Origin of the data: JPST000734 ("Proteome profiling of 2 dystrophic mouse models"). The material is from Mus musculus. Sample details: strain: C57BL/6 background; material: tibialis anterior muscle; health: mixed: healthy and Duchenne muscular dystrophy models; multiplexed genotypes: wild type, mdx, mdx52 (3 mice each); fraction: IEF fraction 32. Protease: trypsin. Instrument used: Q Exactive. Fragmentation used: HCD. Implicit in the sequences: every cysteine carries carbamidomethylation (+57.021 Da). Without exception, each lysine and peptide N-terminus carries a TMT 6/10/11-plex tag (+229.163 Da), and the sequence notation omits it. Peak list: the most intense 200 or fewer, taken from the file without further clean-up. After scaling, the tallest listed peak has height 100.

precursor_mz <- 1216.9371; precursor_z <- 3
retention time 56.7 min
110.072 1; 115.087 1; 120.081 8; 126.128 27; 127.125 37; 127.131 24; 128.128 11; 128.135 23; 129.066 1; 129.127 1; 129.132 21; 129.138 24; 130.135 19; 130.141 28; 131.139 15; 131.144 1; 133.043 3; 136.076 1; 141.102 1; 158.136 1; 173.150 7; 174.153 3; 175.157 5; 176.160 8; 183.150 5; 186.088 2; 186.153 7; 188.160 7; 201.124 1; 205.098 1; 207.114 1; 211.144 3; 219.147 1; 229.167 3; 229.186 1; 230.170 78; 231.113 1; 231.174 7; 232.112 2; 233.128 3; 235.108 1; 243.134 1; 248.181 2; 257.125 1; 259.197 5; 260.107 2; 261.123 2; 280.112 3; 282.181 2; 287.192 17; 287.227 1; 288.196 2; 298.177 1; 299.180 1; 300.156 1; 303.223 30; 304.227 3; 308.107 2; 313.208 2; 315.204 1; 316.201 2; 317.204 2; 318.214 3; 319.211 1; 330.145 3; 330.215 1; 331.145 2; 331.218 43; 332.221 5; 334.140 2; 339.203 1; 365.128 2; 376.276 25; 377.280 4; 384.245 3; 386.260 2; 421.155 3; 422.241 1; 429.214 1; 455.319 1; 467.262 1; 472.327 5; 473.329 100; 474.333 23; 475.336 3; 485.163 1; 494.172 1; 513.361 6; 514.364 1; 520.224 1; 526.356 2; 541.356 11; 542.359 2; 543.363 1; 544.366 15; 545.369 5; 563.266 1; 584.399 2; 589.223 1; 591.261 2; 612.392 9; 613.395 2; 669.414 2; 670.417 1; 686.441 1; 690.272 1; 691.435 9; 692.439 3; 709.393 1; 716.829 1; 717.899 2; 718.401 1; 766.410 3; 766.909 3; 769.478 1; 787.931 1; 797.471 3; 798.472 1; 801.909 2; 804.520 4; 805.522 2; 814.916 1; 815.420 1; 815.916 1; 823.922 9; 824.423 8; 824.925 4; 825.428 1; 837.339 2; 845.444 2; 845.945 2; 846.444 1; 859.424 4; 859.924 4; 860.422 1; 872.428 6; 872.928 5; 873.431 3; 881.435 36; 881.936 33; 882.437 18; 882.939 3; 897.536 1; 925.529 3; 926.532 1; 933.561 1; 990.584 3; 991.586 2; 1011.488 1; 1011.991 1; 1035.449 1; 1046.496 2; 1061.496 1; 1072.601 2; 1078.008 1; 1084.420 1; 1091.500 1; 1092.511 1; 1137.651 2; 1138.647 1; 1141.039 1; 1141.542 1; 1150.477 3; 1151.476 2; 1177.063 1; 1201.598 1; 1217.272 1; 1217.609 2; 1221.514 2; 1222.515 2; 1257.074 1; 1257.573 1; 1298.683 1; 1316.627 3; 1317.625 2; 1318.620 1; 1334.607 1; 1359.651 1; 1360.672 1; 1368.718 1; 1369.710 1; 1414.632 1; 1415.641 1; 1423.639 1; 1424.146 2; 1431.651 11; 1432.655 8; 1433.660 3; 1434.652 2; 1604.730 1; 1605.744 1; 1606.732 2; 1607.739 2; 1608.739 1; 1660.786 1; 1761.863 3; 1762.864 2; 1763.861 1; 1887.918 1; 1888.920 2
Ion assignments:
y1	376.276
y2	473.329
y3	544.366
y4	691.435
y5	804.520
y6	933.561
y7	990.584
y8	1137.651
y10	1368.718
b1	331.218
b3	541.356
b4	612.392
b5	669.414
b6	797.471
b7	925.529
b8	1072.601
b12++	766.410
b13++	823.922
b14	1761.863
b14++	881.435
b16++	1011.488
b17++	1091.500
b18++	1141.039
y2-H2O	455.319
y3-H2O	526.356
b13-H2O++	814.916
b14-H2O++	872.428
b23-NH3++	1414.632
a1	303.223
a3	513.361
a4	584.399
a6	769.478
a7	897.536
int(AG)	129.066
int(PL-CO)	183.150
int(GQ)	186.088
int(FG)	205.098
int(PL)	211.144
int(CV-CO)	232.112
int(PY-CO)	233.128
int(EL)	243.134
int(QQ)	257.125
int(CV)	260.107
int(PY)	261.123
int(CF-CO)	280.112
int(PLA)	282.181
int(GEL)	300.156
int(CF)	308.107
int(CVA)	331.145
int(FGE)	334.140
int(PLAG)	339.203
int(CFG)	365.128
int(PYC)	421.155
int(PLAGQ)	467.262
int(CFGE)	494.172
int(PYCV)	520.224
int(PYCVA)	591.261
F immonium	120.081
C(cam) immonium	133.043
Y immonium	136.076
whole tag	230.170
reporter ion	126.128
reporter ion	127.125
reporter ion	127.131
reporter ion	128.128
reporter ion	128.135
reporter ion	129.127
reporter ion	129.132
reporter ion	129.138
reporter ion	130.135
reporter ion	130.141
reporter ion	131.139
reporter ion	131.144
whole tag 13C	231.174
a1 13C	304.227
b1 13C	332.221
y1 13C	377.280
y2 13C	474.333
y2 13C2	475.336
a3 13C	514.364
b3 13C	542.359
b3 13C2	543.363
y3 13C	545.369
b4 13C	613.395
b5 13C	670.417
y4 13C	692.439
b12++ 13C	766.909
b6 13C	798.472
y5 13C	805.522
b13-H2O++ 13C	815.420
b13-H2O++ 13C2	815.916
b13++ 13C	824.423
b13++ 13C2	824.925
b13++ 13C3	825.428
b14-H2O++ 13C	872.928
b14-H2O++ 13C2	873.431
b14++ 13C	881.936
b14++ 13C2	882.437
b14++ 13C3	882.939
b7 13C	926.532
y7 13C	991.586
y8 13C	1138.647
b18++ 13C	1141.542
y10 13C	1369.710
b14 13C	1762.864
b14 13C2	1763.861
Candidate: TPLAGQQFTSRDDDPYCVACFGELFAPK (prob. 99%)
PTMs: only the fixed ones
Chemical formula: C157[13C]8H248N38[15N]2O49S2
Calculated monoisotopic mass: 3647.7794 Da
Share of listed intensity explained: 81%
Backbone bonds with an ion: 21 of 27
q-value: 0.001
Species: Mus musculus
Residues the ladder does not order: P2-L3, T9-D12, P15-Y16, A19-C20